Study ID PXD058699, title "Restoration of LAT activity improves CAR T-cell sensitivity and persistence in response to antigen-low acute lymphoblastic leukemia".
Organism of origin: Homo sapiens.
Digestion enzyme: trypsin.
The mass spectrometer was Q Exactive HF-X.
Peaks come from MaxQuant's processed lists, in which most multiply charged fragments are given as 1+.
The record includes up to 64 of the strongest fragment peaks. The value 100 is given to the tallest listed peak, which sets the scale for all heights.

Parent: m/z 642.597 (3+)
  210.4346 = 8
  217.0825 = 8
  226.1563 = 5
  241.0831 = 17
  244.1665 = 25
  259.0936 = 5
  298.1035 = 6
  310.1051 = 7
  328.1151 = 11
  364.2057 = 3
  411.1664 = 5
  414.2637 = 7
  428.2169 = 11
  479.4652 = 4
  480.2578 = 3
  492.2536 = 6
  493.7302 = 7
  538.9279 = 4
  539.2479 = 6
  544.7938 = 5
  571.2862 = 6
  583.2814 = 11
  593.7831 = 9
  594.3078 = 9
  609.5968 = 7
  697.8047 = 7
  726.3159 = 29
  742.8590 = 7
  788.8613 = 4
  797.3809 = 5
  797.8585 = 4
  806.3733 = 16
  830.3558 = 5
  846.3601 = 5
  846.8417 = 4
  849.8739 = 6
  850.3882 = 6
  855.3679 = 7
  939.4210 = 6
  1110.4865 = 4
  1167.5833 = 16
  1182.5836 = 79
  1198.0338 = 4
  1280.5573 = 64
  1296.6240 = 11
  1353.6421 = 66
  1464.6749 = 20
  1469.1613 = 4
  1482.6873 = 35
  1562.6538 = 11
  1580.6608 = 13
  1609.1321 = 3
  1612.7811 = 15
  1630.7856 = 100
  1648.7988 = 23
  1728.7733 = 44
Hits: {"ESEEGNPVRGSEEDS[Phospho]PK": "80%", "ESEEGNPVRGS[Phospho]EEDSPK": "20%"}
Taxon: Homo sapiens
Matched peaks, taking the likeliest candidate: 217.08 is b(2) | 226.16 is y(2)-H2O | 241.08 is EE-H2O internal | 244.17 is y(2) | 259.09 is EE internal | 411.17 is y(3) | 428.22 is y(4)-H3PO4 | 493.73 is y(9)-H3PO4(2+) | 697.80 is y(12)(2+) | 726.32 is y(13)(2+) | 806.37 is y(15)-H3PO4(2+) | 830.36 is y(8)-H3PO4 | 846.36 is y(15)-H2O(2+) | 846.84 is y(15)-NH3(2+) | 855.37 is y(15)(2+) | 1182.58 is y(11)-H3PO4 | 1280.56 is y(11) | 1296.62 is y(12)-H3PO4 | 1353.64 is y(13)-H3PO4 | 1482.69 is y(14)-H3PO4 | 1562.65 is y(14)-H2O | 1580.66 is y(14)